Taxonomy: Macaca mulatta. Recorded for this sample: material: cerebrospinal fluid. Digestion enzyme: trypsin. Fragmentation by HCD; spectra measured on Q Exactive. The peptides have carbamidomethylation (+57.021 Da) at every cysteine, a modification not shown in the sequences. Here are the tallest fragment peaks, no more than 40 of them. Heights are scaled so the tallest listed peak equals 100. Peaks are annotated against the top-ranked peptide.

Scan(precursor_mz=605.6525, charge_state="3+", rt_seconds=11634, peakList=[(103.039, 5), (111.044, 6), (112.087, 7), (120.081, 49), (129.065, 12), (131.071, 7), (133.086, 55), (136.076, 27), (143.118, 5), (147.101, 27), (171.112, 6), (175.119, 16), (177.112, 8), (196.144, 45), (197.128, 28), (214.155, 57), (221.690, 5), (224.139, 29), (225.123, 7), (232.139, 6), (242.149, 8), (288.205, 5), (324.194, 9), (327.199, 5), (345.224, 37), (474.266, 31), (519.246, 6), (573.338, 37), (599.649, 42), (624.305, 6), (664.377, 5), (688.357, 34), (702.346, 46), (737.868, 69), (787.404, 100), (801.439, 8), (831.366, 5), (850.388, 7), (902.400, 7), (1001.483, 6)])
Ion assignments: -
Assignment: unidentified
Measured neutral mass: 1813.936 Da